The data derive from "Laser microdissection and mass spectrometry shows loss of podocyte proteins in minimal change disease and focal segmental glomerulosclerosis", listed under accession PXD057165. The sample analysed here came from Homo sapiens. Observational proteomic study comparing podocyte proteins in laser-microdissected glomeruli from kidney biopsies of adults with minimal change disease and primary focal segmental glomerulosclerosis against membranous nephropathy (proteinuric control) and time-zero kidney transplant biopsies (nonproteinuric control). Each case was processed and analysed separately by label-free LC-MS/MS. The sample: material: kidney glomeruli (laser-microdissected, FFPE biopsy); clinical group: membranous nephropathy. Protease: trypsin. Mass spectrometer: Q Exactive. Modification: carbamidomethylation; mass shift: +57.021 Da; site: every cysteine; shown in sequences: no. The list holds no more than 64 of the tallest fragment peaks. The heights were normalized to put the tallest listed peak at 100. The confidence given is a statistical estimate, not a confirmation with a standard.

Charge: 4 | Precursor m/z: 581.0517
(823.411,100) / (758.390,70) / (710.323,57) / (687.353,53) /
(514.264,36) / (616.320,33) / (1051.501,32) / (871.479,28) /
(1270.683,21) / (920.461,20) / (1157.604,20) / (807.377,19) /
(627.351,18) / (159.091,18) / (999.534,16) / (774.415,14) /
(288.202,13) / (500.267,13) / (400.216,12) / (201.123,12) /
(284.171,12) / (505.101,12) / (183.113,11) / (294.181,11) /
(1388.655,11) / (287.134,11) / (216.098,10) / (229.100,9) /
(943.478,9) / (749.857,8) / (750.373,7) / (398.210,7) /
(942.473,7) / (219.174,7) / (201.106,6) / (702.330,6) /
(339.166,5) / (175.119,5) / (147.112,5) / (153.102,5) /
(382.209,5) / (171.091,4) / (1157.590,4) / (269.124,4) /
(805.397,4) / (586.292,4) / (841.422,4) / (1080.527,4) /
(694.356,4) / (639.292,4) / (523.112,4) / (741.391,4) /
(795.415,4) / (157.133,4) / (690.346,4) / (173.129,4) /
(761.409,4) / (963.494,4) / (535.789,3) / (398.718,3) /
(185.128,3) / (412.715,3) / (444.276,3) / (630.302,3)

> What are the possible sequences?
1. LASHWDLPMLSAGALAAGFQHK | 99%

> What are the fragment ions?
147.11 is y1, 157.13 is a2, 159.09 is W immonium, 173.13 is internal LS-CO, 183.11 is internal LS-H2O, 185.13 is b2, 201.11 is internal PM-CO, 201.12 is internal LS, 216.10 is internal SAG, 229.10 is internal PM, 284.17 is y2, 287.13 is internal SAGA, 500.27 is y10 2+, 535.79 is y11 2+, 616.32 is y5, 687.35 is y6, 690.35 is b13 2+, 710.32 is b6, 758.39 is y7, 795.42 is a7, 805.40 is b7-H2O, 823.41 is b7, 871.48 is y8, 920.46 is b8, 999.53 is y10, 1051.50 is b9, 1157.60 is y12, 1270.68 is y13